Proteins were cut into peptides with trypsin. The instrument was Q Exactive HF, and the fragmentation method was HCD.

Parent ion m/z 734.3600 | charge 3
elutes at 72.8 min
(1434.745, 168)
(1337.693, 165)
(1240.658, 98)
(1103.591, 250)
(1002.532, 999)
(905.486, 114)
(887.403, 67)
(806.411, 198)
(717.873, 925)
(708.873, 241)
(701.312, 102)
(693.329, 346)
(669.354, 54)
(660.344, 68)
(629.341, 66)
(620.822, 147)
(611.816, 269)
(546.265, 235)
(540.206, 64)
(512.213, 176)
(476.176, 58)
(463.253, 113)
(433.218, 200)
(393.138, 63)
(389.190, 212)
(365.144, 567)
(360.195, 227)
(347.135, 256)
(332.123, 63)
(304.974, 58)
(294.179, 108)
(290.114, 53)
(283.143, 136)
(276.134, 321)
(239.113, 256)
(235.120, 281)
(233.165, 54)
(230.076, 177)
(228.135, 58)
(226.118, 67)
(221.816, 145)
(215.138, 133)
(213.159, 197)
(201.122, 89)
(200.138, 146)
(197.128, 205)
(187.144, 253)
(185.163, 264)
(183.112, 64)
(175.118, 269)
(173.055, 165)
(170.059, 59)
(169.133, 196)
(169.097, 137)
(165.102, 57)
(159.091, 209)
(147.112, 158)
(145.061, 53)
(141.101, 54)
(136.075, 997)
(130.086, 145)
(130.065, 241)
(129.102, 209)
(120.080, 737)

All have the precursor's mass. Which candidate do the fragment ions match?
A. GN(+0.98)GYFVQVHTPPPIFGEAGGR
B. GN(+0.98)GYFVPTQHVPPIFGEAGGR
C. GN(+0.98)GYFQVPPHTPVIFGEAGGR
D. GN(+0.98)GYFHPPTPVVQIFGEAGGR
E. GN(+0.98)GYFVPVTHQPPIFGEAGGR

It is C, GN(+0.98)GYFQVPPHTPVIFGEAGGR.

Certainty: 98%
Explained peaks: [(175.118, "y1"), (360.195, "y4"), (546.265, "y6"), (693.329, "y7"), (806.411, "y8"), (905.486, "y9"), (1002.532, "y10"), (1103.591, "y11"), (620.822, "y12^2+"), (1337.693, "y13"), (669.354, "y13^2+"), (1434.745, "y14"), (717.873, "y14^2+"), (173.055, "b2"), (230.076, "b3"), (393.138, "b4"), (540.206, "b5"), (611.816, "y12-18^2+"), (660.344, "y13-18^2+"), (708.873, "y14-18^2+"), (145.061, "a2"), (365.144, "a4"), (512.213, "a5"), (169.133, "internal-VP-28"), (185.163, "internal-VI-28"), (197.128, "internal-VP"), (200.138, "internal-QV-28"), (213.159, "internal-VI"), (228.135, "internal-QV"), (235.120, "internal-PH"), (239.113, "internal-HT"), (276.134, "internal-FQ"), (294.179, "internal-VPP"), (433.218, "internal-PPHT"), (629.341, "internal-PPHTPV"), (120.080, "imm F"), (136.075, "imm Y")]